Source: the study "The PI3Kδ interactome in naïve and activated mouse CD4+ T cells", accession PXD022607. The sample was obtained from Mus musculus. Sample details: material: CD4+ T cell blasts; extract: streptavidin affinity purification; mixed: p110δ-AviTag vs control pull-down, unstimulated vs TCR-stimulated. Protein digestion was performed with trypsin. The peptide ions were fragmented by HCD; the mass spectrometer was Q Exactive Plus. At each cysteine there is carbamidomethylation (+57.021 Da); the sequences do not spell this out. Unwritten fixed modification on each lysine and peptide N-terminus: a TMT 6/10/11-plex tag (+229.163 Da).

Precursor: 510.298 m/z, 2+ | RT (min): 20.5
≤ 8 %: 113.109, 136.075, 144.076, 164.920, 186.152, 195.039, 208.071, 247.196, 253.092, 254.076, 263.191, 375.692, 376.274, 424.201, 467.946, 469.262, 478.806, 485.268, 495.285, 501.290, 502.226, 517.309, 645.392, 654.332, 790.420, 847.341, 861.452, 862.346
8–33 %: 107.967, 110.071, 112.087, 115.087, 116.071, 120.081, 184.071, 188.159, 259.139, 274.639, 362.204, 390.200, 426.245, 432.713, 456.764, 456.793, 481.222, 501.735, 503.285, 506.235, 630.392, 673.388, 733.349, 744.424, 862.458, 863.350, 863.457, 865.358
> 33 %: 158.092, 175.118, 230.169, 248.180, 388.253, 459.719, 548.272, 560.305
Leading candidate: CLGIATR (confidence 0.90)
Mods: only the fixed ones | Chemical formula: C40[13C]4H79N12[15N]O12S | Calculated monoisotopic mass: 1018.5796 Da | Intensity explained: 38% | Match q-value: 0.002 | Precursor neutral mass: 1018.581 Da
Matched peaks: 175.118 y(1), 230.169 intact tag, 158.092 y(1)-NH3, 560.305 b(3), 673.388 b(4), 744.424 b(5), 390.200 b(1), 112.087 Imm-R-NH3, 630.392 y(6), 259.139 y(2)-NH3, 362.204 a(1), 503.285 b(2), 517.309 y(5), 645.392 a(4), 501.290 precursor-H2O++, 485.268 b(2)-H2O